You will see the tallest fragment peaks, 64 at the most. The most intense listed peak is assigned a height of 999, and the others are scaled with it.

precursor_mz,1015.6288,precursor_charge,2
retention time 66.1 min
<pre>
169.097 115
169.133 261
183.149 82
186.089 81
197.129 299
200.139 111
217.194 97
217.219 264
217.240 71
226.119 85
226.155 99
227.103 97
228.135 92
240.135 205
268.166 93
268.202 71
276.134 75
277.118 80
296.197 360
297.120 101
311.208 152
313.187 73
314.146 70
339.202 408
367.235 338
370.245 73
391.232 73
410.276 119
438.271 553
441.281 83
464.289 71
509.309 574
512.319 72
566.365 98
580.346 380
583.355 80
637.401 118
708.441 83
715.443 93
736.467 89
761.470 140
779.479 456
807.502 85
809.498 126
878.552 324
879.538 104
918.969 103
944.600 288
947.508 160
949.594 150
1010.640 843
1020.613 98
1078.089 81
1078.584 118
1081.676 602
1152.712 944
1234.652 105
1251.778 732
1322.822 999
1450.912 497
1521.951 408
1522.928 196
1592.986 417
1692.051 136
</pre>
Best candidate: AAPVVAAKAVAAPVVAARSVLV - 99%
Formula: C93H164N26O24 | Calculated mass: 2029.2412 Da | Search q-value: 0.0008 | Protein match: Larval cuticle protein A2B (HERILL_LOCUS6310, A0A7R8YT67)
Assignments: {"715.443": "y7", "1010.640": "y10", "1081.676": "y11", "1152.712": "y12", "1251.778": "y13", "1322.822": "y14", "1450.912": "y15", "1521.951": "y16", "761.470": "y16++", "1592.986": "y17", "1692.051": "y18", "944.600": "y20++", "240.135": "b3", "339.202": "b4", "438.271": "b5", "509.309": "b6", "580.346": "b7", "708.441": "b8", "779.479": "b9", "878.552": "b10", "949.594": "b11", "1020.613": "b12", "807.502": "b18++", "311.208": "a4", "410.276": "a5", "169.097": "int AP", "169.133": "int PV-CO", "197.129": "int PV", "200.139": "int AK", "268.166": "int APV", "296.197": "int PVV", "313.187": "int AVAA", "367.235": "int APVV", "370.245": "int VAAK", "566.365": "int PVVAAK"}

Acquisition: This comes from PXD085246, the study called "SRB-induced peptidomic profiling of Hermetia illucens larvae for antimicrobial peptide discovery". Origin (species): Hermetia illucens. The study looks for antimicrobial peptides that black soldier fly larvae make when challenged with the sulfate-reducing bacterium Desulfovibrio vulgaris. Fifth-instar larvae injected with D. vulgaris were compared with untreated control larvae by peptidomics, and upregulated peptides were screened as antimicrobial candidates. Whole larvae collected 24 h after injection were ground in liquid nitrogen and lysed in 8 M urea with protease inhibitor, sonicated and centrifuged; peptides were collected by ultrafiltration and analysed by EASY-nLC 1200 nanoLC-MS/MS on a Q Exactive HF-X. Conditions of this sample: material: whole larvae; time: fifth-instar larvae, 24 h after challenge; treatment: untreated control; extract: 8 M urea lysate, ultrafiltration filtrate (peptides). Measurement was carried out with no protease digestion. Note that the data were acquired on Q Exactive HF-X with HCD fragmentation.